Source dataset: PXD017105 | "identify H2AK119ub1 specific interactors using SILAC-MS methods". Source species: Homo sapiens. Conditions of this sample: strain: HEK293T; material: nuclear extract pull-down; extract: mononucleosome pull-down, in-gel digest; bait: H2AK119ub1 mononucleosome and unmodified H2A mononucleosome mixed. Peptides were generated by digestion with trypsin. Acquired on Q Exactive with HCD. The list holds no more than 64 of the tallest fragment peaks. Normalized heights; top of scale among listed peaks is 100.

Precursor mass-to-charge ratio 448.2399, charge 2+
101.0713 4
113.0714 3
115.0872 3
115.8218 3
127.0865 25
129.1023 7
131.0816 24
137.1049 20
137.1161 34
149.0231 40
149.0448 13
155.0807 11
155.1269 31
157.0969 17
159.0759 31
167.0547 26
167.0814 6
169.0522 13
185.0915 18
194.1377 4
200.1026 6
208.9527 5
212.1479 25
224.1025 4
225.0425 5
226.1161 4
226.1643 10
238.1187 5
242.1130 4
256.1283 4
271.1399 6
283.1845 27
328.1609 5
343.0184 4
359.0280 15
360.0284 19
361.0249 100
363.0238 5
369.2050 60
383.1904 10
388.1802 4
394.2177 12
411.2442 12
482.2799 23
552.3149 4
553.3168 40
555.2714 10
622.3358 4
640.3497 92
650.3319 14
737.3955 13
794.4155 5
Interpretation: TGPSAAQAGK[+8.0142] 99%
Modified residues: a heavy SILAC label on K10
Elemental formula: C30[13C]6H62N10[15N]2O14
Theoretical neutral mass: 894.4650 Da
Matched intensity: 62%
Species: Homo sapiens
Observed mass: 894.465 Da
Residues whose order the peaks leave open: none
Assignments: 101.0713: Q immonium, 127.0865: int(GP-CO), 131.0816: a(2), 137.1161: y(1)-H2O, 155.0807: int(GP), 155.1269: y(1), 157.0969: int(PS-CO), 159.0759: b(2), 167.0814: int(PS-H2O), 185.0915: int(PS), 194.1377: y(2)-H2O, 200.1026: int(AQ), 212.1479: y(2), 224.1025: int(GPS-H2O), 238.1187: b(3)-H2O, 242.1130: int(GPS), 256.1283: b(3), 271.1399: int(AAQ), 283.1845: y(3), 328.1609: int(AQAG), 369.2050: y(8)++, 394.2177: y(4)-NH3, 411.2442: y(4), 482.2799: y(5), 553.3168: y(6), 622.3358: y(7)-H2O, 640.3497: y(7), 737.3955: y(8), 794.4155: y(9)